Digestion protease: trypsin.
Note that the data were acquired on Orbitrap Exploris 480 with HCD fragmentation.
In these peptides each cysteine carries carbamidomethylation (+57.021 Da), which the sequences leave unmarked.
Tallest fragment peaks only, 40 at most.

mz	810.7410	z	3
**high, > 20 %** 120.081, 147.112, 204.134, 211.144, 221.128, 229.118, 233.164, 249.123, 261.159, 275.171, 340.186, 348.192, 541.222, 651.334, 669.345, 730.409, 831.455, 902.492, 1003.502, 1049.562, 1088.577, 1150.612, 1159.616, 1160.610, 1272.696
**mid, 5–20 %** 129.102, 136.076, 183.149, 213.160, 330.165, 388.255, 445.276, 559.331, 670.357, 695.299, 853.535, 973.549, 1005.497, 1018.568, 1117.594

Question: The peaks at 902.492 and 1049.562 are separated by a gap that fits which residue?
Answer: Spacing 147.070 -> phenylalanine (F), residue mass 147.068.

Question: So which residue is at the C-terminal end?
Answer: Residue: lysine (K).

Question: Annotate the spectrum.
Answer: y1+ +K at 147.112, y2+ +G at 204.134, y3+ +A at 275.171, y4+ +L at 388.255, y7+ +DNL at 730.409, y8+ +T at 831.455, y9+ +A at 902.492, y10+ +F at 1049.562, y11+ +T at 1150.612, b2+ +LD at 229.118, b3+ +T at 330.165, b6+ +PLE at 669.345, y1-H2O+ at 129.102, b6-H2O+ at 651.334, b10-H2O+ at 1005.497, int PL-CO at 183.149, int PL at 211.144, int TF-CO at 221.128, int TF at 249.123, int PLE at 340.186, int PADAAD at 541.222, imm. F at 120.081

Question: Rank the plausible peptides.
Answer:
1) LDTPLEPADAADATFATDNLLAGK - confident, 99%